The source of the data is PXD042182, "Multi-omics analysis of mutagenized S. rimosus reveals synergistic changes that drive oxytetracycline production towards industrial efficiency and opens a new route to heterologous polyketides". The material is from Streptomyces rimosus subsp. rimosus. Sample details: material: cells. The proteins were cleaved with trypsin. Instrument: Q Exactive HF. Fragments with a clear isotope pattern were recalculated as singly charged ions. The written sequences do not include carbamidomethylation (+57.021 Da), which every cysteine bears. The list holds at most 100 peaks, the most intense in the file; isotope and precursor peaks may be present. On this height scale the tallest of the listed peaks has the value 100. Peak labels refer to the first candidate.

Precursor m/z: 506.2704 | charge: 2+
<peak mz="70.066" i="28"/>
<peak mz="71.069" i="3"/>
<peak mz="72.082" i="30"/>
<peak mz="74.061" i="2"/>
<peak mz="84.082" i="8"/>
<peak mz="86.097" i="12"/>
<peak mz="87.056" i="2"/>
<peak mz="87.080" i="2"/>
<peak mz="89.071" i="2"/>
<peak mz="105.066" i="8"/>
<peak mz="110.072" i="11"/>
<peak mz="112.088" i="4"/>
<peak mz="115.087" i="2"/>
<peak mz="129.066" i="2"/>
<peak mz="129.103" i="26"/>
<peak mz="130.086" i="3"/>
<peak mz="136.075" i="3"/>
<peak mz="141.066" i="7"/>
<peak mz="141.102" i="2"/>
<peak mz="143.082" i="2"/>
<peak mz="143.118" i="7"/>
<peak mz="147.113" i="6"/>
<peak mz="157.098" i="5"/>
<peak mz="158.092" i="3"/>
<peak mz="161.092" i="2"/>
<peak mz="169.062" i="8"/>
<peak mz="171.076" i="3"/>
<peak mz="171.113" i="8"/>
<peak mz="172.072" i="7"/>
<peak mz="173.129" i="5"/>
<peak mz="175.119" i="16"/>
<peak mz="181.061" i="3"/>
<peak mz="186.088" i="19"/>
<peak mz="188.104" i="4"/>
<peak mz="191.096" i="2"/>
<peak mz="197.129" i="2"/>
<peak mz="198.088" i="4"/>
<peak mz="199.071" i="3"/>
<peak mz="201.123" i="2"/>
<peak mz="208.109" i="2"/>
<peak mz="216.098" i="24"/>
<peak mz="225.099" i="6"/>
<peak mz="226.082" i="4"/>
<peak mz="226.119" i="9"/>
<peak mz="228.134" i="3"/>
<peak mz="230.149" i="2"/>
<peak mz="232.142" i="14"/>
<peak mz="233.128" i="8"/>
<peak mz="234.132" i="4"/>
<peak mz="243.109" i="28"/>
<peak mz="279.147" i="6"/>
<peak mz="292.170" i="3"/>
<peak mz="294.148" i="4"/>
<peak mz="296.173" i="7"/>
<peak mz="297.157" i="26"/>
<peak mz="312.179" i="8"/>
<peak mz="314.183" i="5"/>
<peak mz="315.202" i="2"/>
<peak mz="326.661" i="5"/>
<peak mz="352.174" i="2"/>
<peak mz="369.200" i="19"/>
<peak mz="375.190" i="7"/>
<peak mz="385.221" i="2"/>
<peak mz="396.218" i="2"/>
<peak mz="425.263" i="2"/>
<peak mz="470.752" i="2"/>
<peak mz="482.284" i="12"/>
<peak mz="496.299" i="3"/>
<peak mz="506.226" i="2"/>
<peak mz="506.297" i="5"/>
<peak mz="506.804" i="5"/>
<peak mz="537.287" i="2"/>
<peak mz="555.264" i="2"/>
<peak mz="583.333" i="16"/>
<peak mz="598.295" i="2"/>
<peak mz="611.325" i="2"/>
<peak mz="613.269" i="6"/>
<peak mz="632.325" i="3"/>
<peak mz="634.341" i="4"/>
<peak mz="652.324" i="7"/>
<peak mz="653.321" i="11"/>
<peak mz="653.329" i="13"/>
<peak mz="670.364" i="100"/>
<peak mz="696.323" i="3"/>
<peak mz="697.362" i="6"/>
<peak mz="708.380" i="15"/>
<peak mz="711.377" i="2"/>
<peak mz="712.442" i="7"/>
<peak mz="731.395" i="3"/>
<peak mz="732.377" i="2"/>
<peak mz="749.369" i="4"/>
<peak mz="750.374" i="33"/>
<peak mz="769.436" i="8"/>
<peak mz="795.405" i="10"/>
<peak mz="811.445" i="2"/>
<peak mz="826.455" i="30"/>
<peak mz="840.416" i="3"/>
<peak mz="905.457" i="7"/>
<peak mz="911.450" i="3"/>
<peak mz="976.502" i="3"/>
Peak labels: 175.119 is y1, 232.142 is y2, 369.200 is y3, 482.284 is y4, 583.333 is y5, 292.170 is y5²⁺, 670.364 is y6, 769.436 is y7, 385.221 is y7²⁺, 826.455 is y8, 470.752 is y9²⁺, 186.088 is b2, 243.109 is b3, 352.174 is y3-NH3, 169.062 is b2-NH3, 225.099 is b3-H2O, 226.082 is b3-NH3, 158.092 is a2, 129.103 is int(GV-CO), 157.098 is int(GV), 172.072 is int(NG), 72.082 is V immonium, 74.061 is T immonium, 86.097 is L/I immonium, 87.056 is N immonium, 110.072 is H immonium, 112.088 is R-NH3 immonium
Ranked matches:
1. ANGVSTLHGR, 99%
Formula: C41H70N16O14; Monoisotopic mass: 1010.5257 Da; Precursor error: +0.5 ppm; Backbone bonds with an ion: 9 of 9; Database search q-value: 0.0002; Source protein: glycogen phosphorylase (malP, A0ABY3YXX4); Residues: 398-407; Precursor neutral mass: 1010.526 Da; Order not shown by the fragments: none